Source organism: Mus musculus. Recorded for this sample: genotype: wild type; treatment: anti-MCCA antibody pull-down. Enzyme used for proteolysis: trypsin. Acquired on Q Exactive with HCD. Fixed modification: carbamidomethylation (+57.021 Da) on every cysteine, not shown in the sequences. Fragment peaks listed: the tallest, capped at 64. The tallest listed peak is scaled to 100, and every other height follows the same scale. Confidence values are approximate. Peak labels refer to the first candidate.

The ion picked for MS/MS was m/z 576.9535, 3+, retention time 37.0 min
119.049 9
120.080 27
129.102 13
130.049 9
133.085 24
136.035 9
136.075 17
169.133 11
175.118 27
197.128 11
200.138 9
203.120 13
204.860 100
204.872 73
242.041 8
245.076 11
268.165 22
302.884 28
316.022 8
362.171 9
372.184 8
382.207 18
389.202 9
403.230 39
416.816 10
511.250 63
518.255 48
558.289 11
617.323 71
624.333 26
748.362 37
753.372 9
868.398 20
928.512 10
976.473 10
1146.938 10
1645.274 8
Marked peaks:
y1	175.118
int. ED	245.076
b2	268.165
b3	382.207
y3	403.230
b4	511.250
y4	518.255
y5	617.323
b5	624.333
y6	748.362
b6	753.372
b7	868.398
y8	976.473
Match: (+26)-LQNEIEDLMVDVER 90%
Mods: an acetaldehyde adduct on the N-terminus
Precursor error: -0.8 ppm
Neutral mass: 1727.839 Da
Residues the ladder does not order: L1-Q2, V12-E13